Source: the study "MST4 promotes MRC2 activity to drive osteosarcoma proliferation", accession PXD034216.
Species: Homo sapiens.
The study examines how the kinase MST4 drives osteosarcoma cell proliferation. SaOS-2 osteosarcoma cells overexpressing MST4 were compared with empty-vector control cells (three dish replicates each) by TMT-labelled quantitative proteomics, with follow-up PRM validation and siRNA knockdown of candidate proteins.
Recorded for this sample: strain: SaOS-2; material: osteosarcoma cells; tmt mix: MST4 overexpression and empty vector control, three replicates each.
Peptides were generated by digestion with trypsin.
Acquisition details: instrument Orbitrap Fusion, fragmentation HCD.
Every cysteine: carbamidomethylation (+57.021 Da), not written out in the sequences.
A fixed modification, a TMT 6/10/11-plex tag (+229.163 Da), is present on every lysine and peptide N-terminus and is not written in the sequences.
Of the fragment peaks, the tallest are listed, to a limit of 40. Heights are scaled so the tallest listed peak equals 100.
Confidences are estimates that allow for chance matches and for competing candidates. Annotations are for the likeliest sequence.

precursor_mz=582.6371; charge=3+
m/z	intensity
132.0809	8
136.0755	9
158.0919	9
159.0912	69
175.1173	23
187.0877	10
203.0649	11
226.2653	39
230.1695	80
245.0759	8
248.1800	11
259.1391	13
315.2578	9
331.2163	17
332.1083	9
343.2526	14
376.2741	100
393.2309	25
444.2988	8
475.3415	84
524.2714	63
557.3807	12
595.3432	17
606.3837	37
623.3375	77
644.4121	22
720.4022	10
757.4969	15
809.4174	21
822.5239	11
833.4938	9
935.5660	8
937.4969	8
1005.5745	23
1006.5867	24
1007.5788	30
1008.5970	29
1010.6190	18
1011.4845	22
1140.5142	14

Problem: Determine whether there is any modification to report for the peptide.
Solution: No.

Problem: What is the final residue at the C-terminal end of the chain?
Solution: The residue is lysine (K).

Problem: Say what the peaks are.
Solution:
* 376.2741 = y1+ +K
* 475.3415 = y2+ +V
* 606.3837 = y3+ +M
* 393.2309 = b1+ +Y
* 524.2714 = b2+ +M
* 623.3375 = b3+ +V
* 809.4174 = b4+ +W
* 1011.4845 = b6+ +SD
* 1140.5142 = b7+ +E
* 595.3432 = a3+
* 203.0649 = internal SD
* 245.0759 = internal DE
* 332.1083 = internal SDE
* 136.0755 = imm. Y
* 159.0912 = imm. W
* 230.1695 = cleaved tag

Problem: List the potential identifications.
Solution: YMVWSDEMVK (confidence 0.99)

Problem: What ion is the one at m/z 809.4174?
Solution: The ion observed at m/z 809.4174 is b4+. It represents the first 4 residues (YMVW), charge 1+.

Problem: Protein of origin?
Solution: GDP-fucose protein O-fucosyltransferase 1 (POFUT1, Q9H488), residues 211 to 220.

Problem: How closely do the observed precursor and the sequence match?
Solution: m/z (calc) = 582.6384; error = -2.2 ppm.